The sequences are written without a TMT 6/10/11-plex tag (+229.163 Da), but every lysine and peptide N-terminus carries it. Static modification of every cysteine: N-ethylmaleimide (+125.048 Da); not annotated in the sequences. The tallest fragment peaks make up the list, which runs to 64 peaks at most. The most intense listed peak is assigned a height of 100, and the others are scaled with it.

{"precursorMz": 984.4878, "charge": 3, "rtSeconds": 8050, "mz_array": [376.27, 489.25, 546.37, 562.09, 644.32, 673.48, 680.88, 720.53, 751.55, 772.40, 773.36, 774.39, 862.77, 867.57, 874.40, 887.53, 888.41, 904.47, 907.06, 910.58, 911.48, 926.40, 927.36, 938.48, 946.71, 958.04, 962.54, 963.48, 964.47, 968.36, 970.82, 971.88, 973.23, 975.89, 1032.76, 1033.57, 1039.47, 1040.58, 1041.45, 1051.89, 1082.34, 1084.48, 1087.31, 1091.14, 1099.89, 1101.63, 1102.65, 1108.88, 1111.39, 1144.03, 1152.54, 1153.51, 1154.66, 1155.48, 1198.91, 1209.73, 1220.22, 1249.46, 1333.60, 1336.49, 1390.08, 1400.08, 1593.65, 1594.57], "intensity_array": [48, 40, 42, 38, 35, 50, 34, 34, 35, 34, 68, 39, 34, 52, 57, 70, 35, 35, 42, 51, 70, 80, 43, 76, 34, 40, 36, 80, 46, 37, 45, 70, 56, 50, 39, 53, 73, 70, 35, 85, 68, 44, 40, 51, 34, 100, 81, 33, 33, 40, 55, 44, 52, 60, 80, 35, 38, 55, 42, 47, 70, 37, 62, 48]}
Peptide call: EVSQVDTICECLLEHEEQVLR
Confidence: 0.90
Mods: only the fixed ones; Elemental formula: C123[13C]4H204N31[15N]O44S2; Neutral mass: 2950.442 Da; Residues whose order the peaks leave open: E1-V5, T7-I8, C9-L12, E17-R21
Fragment matches:
1101.63,b8
1102.65,b8 isotope
926.40,y13^2
1039.47,y8
887.53,b6
773.36,y6
1152.54,y9
1154.66,b16^2
910.58,y7
1153.51,y9 isotope
774.39,y6 isotope
644.32,y5
888.41,b6 isotope
772.40,b5

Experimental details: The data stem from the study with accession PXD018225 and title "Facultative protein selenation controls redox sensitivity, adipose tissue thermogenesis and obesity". The sample comes from Mus musculus. The peptides come from proteins digested with trypsin. Spectra from LTQ Orbitrap Velos, fragmentation method CID. Fragment m/z values are accurate only to about 0.5.